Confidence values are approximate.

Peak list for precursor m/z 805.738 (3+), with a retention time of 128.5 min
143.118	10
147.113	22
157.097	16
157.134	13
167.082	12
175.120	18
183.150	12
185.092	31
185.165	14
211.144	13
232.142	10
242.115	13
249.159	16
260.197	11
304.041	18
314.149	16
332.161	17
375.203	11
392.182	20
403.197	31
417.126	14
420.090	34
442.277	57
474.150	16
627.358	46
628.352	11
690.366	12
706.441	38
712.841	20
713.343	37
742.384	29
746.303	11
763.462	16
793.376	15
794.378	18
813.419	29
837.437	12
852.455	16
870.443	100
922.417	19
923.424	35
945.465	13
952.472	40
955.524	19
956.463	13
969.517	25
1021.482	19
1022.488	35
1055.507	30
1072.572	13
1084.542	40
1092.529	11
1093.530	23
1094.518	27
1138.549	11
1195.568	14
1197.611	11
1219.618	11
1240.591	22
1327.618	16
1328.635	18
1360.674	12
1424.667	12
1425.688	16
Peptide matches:
- GANSSSQNPLVYLDVGADGQPLGR, near certain
Elemental formula: C102H163N31O37
Calculated mass: 2414.1826 Da
Share of listed intensity explained: 35%
Backbone bonds with an ion: 12 of 23
Source protein: Peptidyl-prolyl cis-trans isomerase F, mitochondrial (Ppif, P29117)
Location: 37-60
Protein's organism: Rattus norvegicus
Precursor neutral mass: 2414.192 Da
Fragment matches:
175.120  y1
232.142  y2
442.277  y4
627.358  y6
742.384  y7
813.419  y8
870.443  y9
969.517  y10
1084.542  y11
1197.611  y12
1360.674  y13
746.303  b8
1055.507  b11
952.472  y10-NH3
392.182  int YLD
Probable second peptide in the scan: IAPSFAVESMEDALK (2+), giving y1 147.113, y2 260.197, y7 793.376, y8 922.417, y9 1021.482, y10 1092.529

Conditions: The sample was sourced from Rattus norvegicus. Sample details: strain: Sprague-Dawley; material: liver; treatment: none (standard diet alone); dose: 0 mg/kg body weight; medium: standard diet; time: 12 weeks. Digestion was done with trypsin. Fragmentation by HCD; spectra measured on Q Exactive.